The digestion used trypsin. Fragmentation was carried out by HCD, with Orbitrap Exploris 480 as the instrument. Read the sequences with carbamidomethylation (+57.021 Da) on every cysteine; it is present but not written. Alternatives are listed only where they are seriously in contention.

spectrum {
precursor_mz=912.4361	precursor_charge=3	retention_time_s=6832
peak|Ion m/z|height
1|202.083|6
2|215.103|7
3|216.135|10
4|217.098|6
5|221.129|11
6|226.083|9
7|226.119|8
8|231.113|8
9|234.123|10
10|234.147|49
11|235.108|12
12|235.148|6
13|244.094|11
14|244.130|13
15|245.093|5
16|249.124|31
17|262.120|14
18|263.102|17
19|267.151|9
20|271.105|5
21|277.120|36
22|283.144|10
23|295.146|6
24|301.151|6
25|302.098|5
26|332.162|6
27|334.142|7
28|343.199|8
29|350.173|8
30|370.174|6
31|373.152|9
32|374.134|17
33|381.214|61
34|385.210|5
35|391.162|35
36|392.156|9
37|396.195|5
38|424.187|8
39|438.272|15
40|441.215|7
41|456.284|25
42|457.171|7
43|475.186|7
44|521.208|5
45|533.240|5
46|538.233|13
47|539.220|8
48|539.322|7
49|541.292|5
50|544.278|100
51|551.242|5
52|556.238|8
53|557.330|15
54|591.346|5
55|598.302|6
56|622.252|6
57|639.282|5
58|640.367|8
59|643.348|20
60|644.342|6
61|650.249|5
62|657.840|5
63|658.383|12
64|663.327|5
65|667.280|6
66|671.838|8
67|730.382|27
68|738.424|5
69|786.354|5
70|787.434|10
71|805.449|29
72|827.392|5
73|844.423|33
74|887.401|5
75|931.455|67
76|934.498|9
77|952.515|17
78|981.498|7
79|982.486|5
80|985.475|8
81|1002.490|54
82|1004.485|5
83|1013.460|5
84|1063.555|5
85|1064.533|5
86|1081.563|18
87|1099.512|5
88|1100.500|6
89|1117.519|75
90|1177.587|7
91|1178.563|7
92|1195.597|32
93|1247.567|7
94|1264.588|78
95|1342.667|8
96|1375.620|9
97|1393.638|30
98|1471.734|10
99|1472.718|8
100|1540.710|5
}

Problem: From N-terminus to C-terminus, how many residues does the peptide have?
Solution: 23 residues.

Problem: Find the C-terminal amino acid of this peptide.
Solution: Residue: lysine (K).

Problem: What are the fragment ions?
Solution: 234.147 y2 +SK; 381.214 y3 +F; 544.278 y4 +Y; 643.348 y5 +V; 730.382 y6 +S; 844.423 y7 +N; 931.455 y8 +S; 1002.490 y9 +A; 1117.519 y10 +D; 1264.588 y11 +F; 1393.638 y12 +E; 1540.710 y13 +F; 215.103 b2 +VD; 343.199 b3 +K; 456.284 b4 +L; 557.330 b5 +T; 658.383 b6 +T; 805.449 b7 +F; 952.515 b8 +F; 1081.563 b9 +E; 1195.597 b10 +N; 598.302 b10²⁺; 1342.667 b11 +F; 671.838 b11²⁺; 1471.734 b12 +E; 216.135 y2-H2O; 827.392 y7-NH3; 985.475 y9-NH3; 1099.512 y10-H2O; 1100.500 y10-NH3; 1247.567 y11-NH3; 1375.620 y12-H2O; 438.272 b4-H2O; 539.322 b5-H2O; 640.367 b6-H2O; 787.434 b7-H2O; 934.498 b8-H2O; 1063.555 b9-H2O; 1064.533 b9-NH3; 1177.587 b10-H2O; 1178.563 b10-NH3; 663.327 b11-NH3²⁺; 202.083 int SN; 217.098 int FS-H2O; 221.129 int TF-CO; 226.083 int EN-H2O; 231.113 int TF-H2O; 234.123 int NF-CO; 235.108 int FS; 244.094 int EN; 244.130 int DK; 249.124 int TF; 262.120 int NF; 263.102 int FD; 267.151 int FF-CO; 277.120 int FE; 295.146 int FF; 301.151 int NSV; 332.162 int TTF-H2O; 334.142 int FDA; 350.173 int TTF; 373.152 int FEN-H2O; 391.162 int FEN; 396.195 int TFF; 424.187 int FFE; 538.233 int FFEN

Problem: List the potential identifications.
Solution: VDKLTTFFENFEFDASNSVYFSK, 0.99